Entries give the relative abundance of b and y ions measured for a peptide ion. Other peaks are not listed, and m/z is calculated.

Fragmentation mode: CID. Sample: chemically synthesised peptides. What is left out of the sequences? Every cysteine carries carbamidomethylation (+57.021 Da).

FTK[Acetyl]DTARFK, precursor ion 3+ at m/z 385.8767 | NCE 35
• 454.253=100 y7²⁺
• 505.259=86 b8²⁺
• 311.687=55 y5²⁺
• 534.256=14 b4
• 249.123=12 b2
• 369.201=7 y6²⁺
• 431.725=3 b7²⁺
• 294.181=2 y2
• 450.282=2 y3
• 504.777=2 y8²⁺
• 521.319=2 y4
• 622.367=2 y5
• 737.394=2 y6
• 147.113=1 y1
• 261.163=1 y4²⁺
• 318.155=1 b5²⁺

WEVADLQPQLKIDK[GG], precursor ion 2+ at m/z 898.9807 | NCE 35
• 955.557=100 y7
• 842.404=50 b7
• 617.362=16 y4
• 1067.516=11 b9
• 1196.700=11 y9
• 714.346=10 b6
• 1536.806=10 b13
• 376.183=9 y2
• 1421.779=9 b12
• 1311.727=8 y10
• 1382.764=8 y11
• 316.129=7 b2
• 601.262=7 b5
• 415.198=6 b3
• 730.446=6 y5
• 741.420=6 y12²⁺
• 1083.616=6 y8
• 489.267=5 y3
• 1180.600=5 b10
• 261.156=3 y1
• 486.235=3 b4
• 656.367=3 y10²⁺
• 805.941=3 y13²⁺
• 1308.695=3 b11
• 691.886=2 y11²⁺
• 711.393=2 b12²⁺
• 768.906=2 b13²⁺
• 858.504=2 y6
• 939.457=2 b8
• 1481.832=2 y12
• 598.854=1 y9²⁺

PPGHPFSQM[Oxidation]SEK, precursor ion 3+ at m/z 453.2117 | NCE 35
• 485.221=100 y8²⁺
• 630.788=59 y11²⁺
• 389.193=48 b4
• 725.313=19 y6
• 360.677=9 b7²⁺
• 317.161=6 b6²⁺
• 606.261=3 b11²⁺
• 969.435=3 y8
• 363.187=2 y3
• 498.224=2 b9²⁺
• 510.223=2 y4
• 553.750=2 y9²⁺
• 582.261=2 y10²⁺
• 638.281=2 y5
• 872.382=2 y7
• 195.113=1 b2
• 424.706=1 b8²⁺

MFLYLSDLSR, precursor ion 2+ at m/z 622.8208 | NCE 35
• 853.441=100 y7
• 966.525=91 y8
• 577.294=88 y5
• 690.378=84 y6
• 392.200=49 b3
• 279.116=46 b2
• 668.348=39 b5
• 555.264=30 b4
• 490.262=25 y4
• 483.766=12 y8²⁺
• 755.380=11 b6
• 983.491=9 b8
• 262.151=8 y2
• 375.235=7 y3
• 1113.594=7 y9
• 557.301=6 y9²⁺
• 870.407=5 b7
• 1070.523=4 b9

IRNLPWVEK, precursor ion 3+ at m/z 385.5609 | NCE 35
• 329.682=100 y5²⁺
• 658.356=66 y5
• 497.319=62 b4
• 561.303=40 y4
• 297.690=37 b5²⁺
• 375.224=37 y3
• 249.163=27 b4²⁺
• 440.264=9 b7²⁺
• 504.785=8 b8²⁺
• 270.192=7 b2
• 276.155=5 y2
• 188.116=3 y3²⁺
• 390.729=3 b6²⁺
• 147.113=2 y1
• 521.296=2 y8²⁺
• 780.452=2 b6

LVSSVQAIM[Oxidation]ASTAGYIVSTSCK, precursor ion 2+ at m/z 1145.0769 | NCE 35
• 957.471=100 y8
• 1332.683=61 b14
• 1085.530=54 y10
• 1014.492=51 y9
• 1186.577=46 y11
• 1204.624=34 b12
• 582.255=29 y5
• 794.408=24 y7
• 1273.609=24 y12
• 1491.682=24 y14
• 1103.577=22 b11
• 1344.646=22 y13
• 1016.544=17 b10
• 681.324=15 y6
• 1039.001=15 y20²⁺
• 685.388=12 b7
• 798.472=12 b8
• 1604.766=12 y15
• 1275.661=10 b13
• 1608.830=10 b16
• 1675.803=10 y16
• 1803.862=10 y17
• 486.292=7 b5
• 495.223=7 y4
• 945.507=7 b9
• 1088.535=7 y21²⁺
• 1495.746=7 b15
• 1707.899=7 b17
• 394.175=5 y3
• 614.351=5 b6
• 746.345=5 y14²⁺
• 902.434=5 y17²⁺
• 951.969=5 y18²⁺
• 995.485=5 y19²⁺
• 802.887=2 y15²⁺
• 838.405=2 y16²⁺

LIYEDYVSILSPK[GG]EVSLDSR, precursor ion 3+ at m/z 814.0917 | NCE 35
• 1107.550=100 y18²⁺
• 616.318=54 y10²⁺
• 572.801=44 y9²⁺
• 772.918=41 y13²⁺
• 903.983=19 y15²⁺
• 961.497=18 y16²⁺
• 1026.018=14 y17²⁺
• 1231.628=14 y10
• 577.294=13 y5
• 729.402=13 y12²⁺
• 672.859=12 y11²⁺
• 1144.596=12 y9
• 983.472=10 b8
• 1209.640=10 b10
• 805.405=9 y7
• 896.440=9 b7
• 262.151=8 y2
• 676.362=8 y6
• 797.372=6 b6
• 634.308=5 b5
• 1090.062=5 b18²⁺
• 1096.556=5 b9
• 524.275=4 y8²⁺
• 822.452=4 y14²⁺
• 1296.672=4 b11
• 1344.712=4 y11
• 377.178=3 y3
• 390.239=3 b3
• 490.262=3 y4
• 519.281=3 b4
• 1164.092=3 y19²⁺
• 932.491=2 b15²⁺
• 1544.828=2 y13
• 882.956=1 b14²⁺
• 1032.549=1 b17²⁺
• 1047.543=1 y8

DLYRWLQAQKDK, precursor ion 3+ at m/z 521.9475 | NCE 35
• 668.362=100 y10²⁺
• 709.365=53 b11²⁺
• 589.330=46 y5
• 586.830=22 y9²⁺
• 717.389=22 y6
• 847.446=14 b6
• 734.362=11 b5
• 229.118=8 b2
• 424.227=8 b6²⁺
• 415.740=6 y7²⁺
• 488.256=6 b7²⁺
• 508.780=6 y8²⁺
• 587.804=6 b9²⁺
• 651.851=6 b10²⁺
• 548.283=5 b4
• 262.140=4 y2
• 359.198=4 y6²⁺
• 390.235=4 y3
• 975.505=4 b7
• 295.169=3 y5²⁺
• 367.685=3 b5²⁺
• 830.473=3 y7
• 392.182=2 b3
• 1174.600=2 b9
• 724.904=1 y11²⁺
• 1046.542=1 b8

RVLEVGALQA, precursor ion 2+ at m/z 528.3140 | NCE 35
• 483.790=100 b9²⁺
• 419.761=85 b8²⁺
• 725.430=68 b7
• 838.515=46 b8
• 597.372=24 b5
• 218.114=15 y2
• 498.303=15 b4
• 331.198=12 y3
• 363.219=12 b7²⁺
• 459.256=12 y5
• 558.325=10 y6
• 369.261=7 b3
• 654.393=5 b6
• 687.367=4 y7
• 402.235=1 y4

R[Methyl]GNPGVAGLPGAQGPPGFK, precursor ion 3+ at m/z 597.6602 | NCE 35
• 478.253=100 y10²⁺
• 623.836=66 b14²⁺
• 955.500=65 y10
• 418.741=49 b9²⁺
• 836.474=45 b9
• 723.390=36 b8
• 545.308=32 y5
• 362.198=24 b8²⁺
• 822.934=20 b18²⁺
• 531.296=18 b12²⁺
• 333.688=8 b7²⁺
• 467.267=6 b10²⁺
• 563.306=6 y12²⁺
• 672.363=6 b15²⁺
• 730.388=6 y7
• 495.778=5 b11²⁺
• 858.447=5 y9
• 534.795=4 y11²⁺
• 448.255=3 y4
• 496.263=3 b5
• 666.368=3 b7
• 720.889=3 b16²⁺
• 725.396=3 y16²⁺
• 298.169=2 b6²⁺
• 365.698=2 y7²⁺
• 749.400=2 b17²⁺
• 801.425=2 y8
• 810.928=2 y18²⁺
• 342.188=1 b3
• 351.203=1 y3
• 676.870=1 y15²⁺
• 782.418=1 y17²⁺

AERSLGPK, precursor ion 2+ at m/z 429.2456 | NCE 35
• 614.326=100 b6
• 329.206=54 y6²⁺
• 557.304=29 b5
• 301.187=26 y3
• 244.166=18 y2
• 414.271=18 y4
• 501.303=11 y5
• 357.188=9 b3
• 393.727=9 y7²⁺
• 657.404=8 y6
• 201.087=6 b2
• 444.220=6 b4
• 147.113=5 y1
• 356.193=5 b7²⁺
• 711.378=4 b7
• 307.666=2 b6²⁺
• 786.447=1 y7

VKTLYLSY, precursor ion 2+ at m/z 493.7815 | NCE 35
• 805.482=100 b7
• 718.450=80 b6
• 269.113=68 y2
• 182.081=55 y1
• 605.366=32 b5
• 382.197=18 y3
• 403.245=16 b7²⁺
• 658.345=14 y5
• 442.302=12 b4
• 545.261=11 y4
• 329.218=7 b3
• 444.247=1 y7²⁺

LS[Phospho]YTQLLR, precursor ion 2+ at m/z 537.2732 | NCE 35
• 529.346=100 y4
• 401.287=73 y3
• 630.393=69 y5
• 793.457=69 y6
• 288.203=57 y2
• 175.119=37 y1
• 281.090=35 b2
• 444.153=29 b3
• 397.232=23 y6²⁺
• 960.455=19 y7
• 899.427=15 b7
• 673.259=11 b5
• 786.343=9 b6
• 315.700=5 y5²⁺
• 545.201=4 b4
• 265.176=3 y4²⁺

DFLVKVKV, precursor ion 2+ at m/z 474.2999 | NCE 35
• 415.760=100 b7²⁺
• 416.786=98 y7²⁺
• 685.497=76 y6
• 702.419=73 b6
• 572.413=68 y5
• 263.103=65 b2
• 343.252=64 y6²⁺
• 376.187=58 b3
• 246.181=26 y2
• 830.513=24 b7
• 832.565=15 y7
• 345.250=14 y3
• 351.713=4 b6²⁺
• 603.350=4 b5
• 286.710=3 y5²⁺
• 302.179=3 b5²⁺
• 475.255=2 b4
• 237.176=1 y4²⁺